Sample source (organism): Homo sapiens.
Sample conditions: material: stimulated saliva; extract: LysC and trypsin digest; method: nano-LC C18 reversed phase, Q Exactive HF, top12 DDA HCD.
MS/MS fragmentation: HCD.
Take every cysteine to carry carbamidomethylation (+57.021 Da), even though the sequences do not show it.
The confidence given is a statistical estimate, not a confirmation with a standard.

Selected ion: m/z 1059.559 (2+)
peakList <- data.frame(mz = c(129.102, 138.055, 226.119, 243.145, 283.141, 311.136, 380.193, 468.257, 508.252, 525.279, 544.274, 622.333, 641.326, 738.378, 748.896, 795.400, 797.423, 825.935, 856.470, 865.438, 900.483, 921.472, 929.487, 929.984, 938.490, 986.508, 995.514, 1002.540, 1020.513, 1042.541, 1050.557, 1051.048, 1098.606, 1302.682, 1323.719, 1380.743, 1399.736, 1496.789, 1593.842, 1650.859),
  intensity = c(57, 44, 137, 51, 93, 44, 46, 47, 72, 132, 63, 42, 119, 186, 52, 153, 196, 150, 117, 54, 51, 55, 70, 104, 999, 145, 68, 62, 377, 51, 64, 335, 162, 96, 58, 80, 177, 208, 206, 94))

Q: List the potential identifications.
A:
- NKPQGPPPPGKPQGPPPQGDK: 99%

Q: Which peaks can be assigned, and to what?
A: 544.274: y5+, 641.326: y6+, 738.378: y7+, 795.400: y8+, 1020.513: y10+, 1302.682: y13+, 1399.736: y14+, 1496.789: y15+, 748.896: y15++, 1593.842: y16+, 797.423: y16++, 1650.859: y17+, 825.935: y17++, 938.490: y19++, 1002.540: y20++, 243.145: b2+, 468.257: b4+, 525.279: b5+, 622.333: b6+, 1098.606: b11+, 1323.719: b13+, 1380.743: b14+, 900.483: b18++, 986.508: b20++, 129.102: y1-H2O+, 929.487: y19-H2O++, 929.984: y19-NH3++, 226.119: b2-NH3+, 508.252: b5-NH3+, 1050.557: parent-H2O++, 1051.048: parent-NH3++, 283.141: internal PQG, 380.193: internal PQGP

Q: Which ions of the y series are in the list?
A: y5, y6, y7, y8, y10, y13, y14, y15, y16, y17, y19 and y20.

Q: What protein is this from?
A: Basic salivary proline-rich protein 2 (PRB2, P02812), residues 87 to 107 (not unique: other genes encoding it, 1).